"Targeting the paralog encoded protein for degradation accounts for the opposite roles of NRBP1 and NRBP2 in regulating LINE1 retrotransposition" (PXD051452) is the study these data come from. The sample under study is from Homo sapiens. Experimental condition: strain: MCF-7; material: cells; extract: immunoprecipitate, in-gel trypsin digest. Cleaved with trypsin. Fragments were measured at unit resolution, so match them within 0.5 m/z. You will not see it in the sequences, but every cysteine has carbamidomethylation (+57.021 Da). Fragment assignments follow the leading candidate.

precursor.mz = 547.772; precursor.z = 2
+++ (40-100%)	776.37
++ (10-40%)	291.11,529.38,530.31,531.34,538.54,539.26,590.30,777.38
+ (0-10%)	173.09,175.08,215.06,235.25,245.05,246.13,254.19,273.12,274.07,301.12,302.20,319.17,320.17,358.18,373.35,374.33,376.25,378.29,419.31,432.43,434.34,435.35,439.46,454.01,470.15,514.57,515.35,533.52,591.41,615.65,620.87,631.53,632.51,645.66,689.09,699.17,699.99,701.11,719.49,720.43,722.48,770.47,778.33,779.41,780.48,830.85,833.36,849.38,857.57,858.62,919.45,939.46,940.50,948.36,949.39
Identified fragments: 291.11: a2; 301.12: b2-H2O; 319.17: b2; 358.18: b3-H2O; 470.15: y9 2+; 538.54: prec-H2O 2+; 590.30: y6; 591.41: y6 13C; 719.49: y7; 720.43: y7 13C; 776.37: y8; 777.38: y8 13C; 778.33: b7; 939.46: y9; 940.50: y9 13C; 948.36: b9; 949.39: b9 13C
Sequence: (+42.01)-IYGESADAVK
How sure: 0.75
Could also be: none found
Measured neutral mass: 1093.529 Da